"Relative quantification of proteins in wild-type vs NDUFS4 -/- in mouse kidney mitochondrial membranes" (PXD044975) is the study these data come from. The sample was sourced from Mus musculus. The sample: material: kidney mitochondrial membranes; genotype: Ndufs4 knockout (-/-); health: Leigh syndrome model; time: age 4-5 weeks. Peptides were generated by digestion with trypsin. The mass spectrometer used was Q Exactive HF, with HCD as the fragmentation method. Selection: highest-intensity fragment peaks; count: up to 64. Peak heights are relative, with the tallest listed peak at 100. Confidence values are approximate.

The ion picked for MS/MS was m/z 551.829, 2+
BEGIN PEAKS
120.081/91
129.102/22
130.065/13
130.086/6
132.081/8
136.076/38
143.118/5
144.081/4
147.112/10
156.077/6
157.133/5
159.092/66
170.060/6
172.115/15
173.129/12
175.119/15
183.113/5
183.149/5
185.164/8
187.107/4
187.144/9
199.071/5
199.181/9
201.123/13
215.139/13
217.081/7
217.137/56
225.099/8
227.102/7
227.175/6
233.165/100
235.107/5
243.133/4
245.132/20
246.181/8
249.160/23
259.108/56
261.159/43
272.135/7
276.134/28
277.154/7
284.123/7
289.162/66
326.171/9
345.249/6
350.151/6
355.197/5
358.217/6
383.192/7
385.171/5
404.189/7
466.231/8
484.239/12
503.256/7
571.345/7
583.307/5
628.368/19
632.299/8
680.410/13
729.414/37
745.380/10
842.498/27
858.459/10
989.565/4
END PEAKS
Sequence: LFITGPEVVK (prob. 99%)
Elemental formula: C53H87N11O14
Cleavages seen: 8 of 9
Source protein: Propionyl-CoA carboxylase beta chain, mitochondrial (Pccb, Q99MN9)
Position in protein: 225-234
Neutral mass: 1101.643 Da
Peak assignments: 147.112 (y1); 246.181 (y2); 345.249 (y3); 571.345 (y5); 628.368 (y6); 729.414 (y7); 842.498 (y8); 989.565 (y9); 261.159 (b2); 129.102 (y1-H2O); 130.086 (y1-NH3); 233.165 (a2); 284.123 (internal GPE); 326.171 (internal PEV); 383.192 (internal GPEV); 385.171 (internal TGPE); 120.081 (immonium F)